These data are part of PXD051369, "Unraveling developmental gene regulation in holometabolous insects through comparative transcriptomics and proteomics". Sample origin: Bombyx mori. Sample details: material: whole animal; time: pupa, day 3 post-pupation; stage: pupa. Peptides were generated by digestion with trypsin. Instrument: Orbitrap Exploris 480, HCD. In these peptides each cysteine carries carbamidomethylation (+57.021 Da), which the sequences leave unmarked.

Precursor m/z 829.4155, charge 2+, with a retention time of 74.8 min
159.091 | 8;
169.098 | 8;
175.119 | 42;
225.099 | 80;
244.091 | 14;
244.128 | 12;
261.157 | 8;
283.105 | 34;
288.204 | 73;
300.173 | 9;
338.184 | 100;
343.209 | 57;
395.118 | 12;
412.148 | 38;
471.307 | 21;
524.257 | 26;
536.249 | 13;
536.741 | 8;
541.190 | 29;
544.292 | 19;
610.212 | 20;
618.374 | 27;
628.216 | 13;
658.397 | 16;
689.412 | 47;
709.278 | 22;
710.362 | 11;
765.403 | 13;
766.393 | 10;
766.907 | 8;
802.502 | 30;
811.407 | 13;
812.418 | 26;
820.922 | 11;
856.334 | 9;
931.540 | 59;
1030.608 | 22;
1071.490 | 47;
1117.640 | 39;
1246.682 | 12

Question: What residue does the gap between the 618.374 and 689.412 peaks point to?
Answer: Difference 71.038, in line with alanine (A) (residue mass 71.037).

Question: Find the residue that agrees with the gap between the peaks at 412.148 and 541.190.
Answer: The separation is 129.042, consistent with glutamate (E) at residue mass 129.043.

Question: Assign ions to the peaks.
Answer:
m/z 175.119: y(1)
m/z 343.209: y(3)
m/z 471.307: y(4)
m/z 618.374: y(5)
m/z 689.412: y(6)
m/z 802.502: y(7)
m/z 931.540: y(8)
m/z 1030.608: y(9)
m/z 1117.640: y(10)
m/z 1246.682: y(11)
m/z 283.105: b(3)
m/z 412.148: b(4)
m/z 541.190: b(5)
m/z 856.334: b(8)
m/z 395.118: b(4)-NH3
m/z 610.212: b(6)-H2O
m/z 709.278: b(7)-H2O
m/z 169.098: internal PA
m/z 244.091: internal NE

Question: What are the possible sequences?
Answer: (-17.03)-QGNEESVEIAFKPAR
Chance of being right: 99%

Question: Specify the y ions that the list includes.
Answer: y1, y3, y4, y5, y6, y7, y8, y9, y10 and y11.

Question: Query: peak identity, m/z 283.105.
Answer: m/z 283.105 is identified as b(3), representing the first 3 residues (QGN), charge 1+.

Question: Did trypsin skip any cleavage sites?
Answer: Missed sites: 0.